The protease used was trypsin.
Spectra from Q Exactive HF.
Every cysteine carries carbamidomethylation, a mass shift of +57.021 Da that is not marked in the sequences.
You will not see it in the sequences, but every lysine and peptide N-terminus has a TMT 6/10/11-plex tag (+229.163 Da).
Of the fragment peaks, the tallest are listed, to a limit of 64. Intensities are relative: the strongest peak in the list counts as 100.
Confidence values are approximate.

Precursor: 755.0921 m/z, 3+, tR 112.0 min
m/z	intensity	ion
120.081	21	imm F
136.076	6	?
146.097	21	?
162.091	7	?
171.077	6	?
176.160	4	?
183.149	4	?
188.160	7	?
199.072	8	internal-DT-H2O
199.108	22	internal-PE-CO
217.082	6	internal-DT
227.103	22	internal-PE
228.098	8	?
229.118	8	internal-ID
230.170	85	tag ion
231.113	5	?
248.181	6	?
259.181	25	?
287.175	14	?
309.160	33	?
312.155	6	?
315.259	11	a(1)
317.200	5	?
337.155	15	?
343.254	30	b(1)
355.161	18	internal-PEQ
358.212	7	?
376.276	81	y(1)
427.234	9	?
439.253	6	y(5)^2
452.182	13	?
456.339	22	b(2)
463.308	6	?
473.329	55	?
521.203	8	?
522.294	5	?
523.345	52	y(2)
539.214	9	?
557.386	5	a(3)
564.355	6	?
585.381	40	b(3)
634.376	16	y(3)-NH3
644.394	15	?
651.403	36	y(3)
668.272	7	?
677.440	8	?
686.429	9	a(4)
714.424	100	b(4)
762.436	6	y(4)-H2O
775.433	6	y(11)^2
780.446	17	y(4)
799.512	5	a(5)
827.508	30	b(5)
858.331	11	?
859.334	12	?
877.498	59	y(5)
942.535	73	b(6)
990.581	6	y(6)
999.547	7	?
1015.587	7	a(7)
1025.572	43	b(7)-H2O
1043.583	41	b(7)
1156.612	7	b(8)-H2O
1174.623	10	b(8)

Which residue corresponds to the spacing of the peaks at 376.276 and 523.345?
The match is phenylalanine (F): gap 147.069, residue mass 147.068.

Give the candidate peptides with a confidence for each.
ILEEIDTMVLPEQFK [99%]

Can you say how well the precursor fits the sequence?
Referenced to the computed m/z of 755.0935, the error is -1.9 ppm.

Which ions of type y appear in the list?
y1, y2, y3, y4, y5, y6 and y11.

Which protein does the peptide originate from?
BAG family molecular chaperone regulator 1 (Bag1, Q60739), residues 298 to 312.

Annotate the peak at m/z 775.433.
Assignment for m/z 775.433: y(11)^2, i.e. the last 11 residues (IDTMVLPEQFK), charge 2+.